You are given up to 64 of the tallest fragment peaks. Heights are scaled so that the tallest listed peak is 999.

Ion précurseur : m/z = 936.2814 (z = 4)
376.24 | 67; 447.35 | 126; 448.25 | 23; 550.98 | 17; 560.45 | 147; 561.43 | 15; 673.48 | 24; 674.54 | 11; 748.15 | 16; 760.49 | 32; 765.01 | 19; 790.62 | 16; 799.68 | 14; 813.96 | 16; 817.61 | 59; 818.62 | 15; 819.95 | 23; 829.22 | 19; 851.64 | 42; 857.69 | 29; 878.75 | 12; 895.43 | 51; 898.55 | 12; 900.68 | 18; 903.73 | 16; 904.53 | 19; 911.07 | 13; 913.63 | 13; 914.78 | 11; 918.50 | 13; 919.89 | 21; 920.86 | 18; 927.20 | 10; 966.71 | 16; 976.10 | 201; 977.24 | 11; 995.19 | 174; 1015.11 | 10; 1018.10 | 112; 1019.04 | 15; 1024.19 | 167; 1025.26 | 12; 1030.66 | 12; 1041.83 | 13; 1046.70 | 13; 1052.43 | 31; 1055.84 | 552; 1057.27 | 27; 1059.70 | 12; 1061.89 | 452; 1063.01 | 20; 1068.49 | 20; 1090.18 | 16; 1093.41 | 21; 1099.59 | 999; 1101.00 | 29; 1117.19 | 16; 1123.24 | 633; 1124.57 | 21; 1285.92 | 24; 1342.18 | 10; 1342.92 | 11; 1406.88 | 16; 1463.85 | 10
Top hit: (+229.16)-RDIQENDEEAVQVK(+229.16)EQSILELGSLLAK(+229.16), 0.99
Theoretical neutral mass: 3741.0769 Da
Precursor mass error: +5.2 ppm
Cleavages seen: 11 of 26
Protein's organism: Homo sapiens
Observed mass: 3741.096 Da
Order not fixed by the main ion series: R1-N6, D7-K14, E15-S17, E20-L21
Annotation:
mz,ion
376.24,y1
447.35,y2
448.25,y2 13C
560.45,y3
561.43,y3 13C
673.48,y4
674.54,y4 13C
760.49,y5
817.61,y6
818.62,y6 13C
857.69,b18^3
895.43,b19^3
919.89,y21^3
976.10,b21^3
995.19,b22^3 or y23-H2O^3
1018.10,b23-H2O^3
1024.19,b23^3
1057.27,b14^2
1061.89,b24^3
1099.59,b25^3
1123.24,b26^3
1285.92,y10

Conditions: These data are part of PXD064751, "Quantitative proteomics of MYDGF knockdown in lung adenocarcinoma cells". Sample source (organism): Homo sapiens. Proteolysis: trypsin. Acquired on Orbitrap Fusion Lumos with CID. MS2 resolution: low (0.5 m/z tolerance).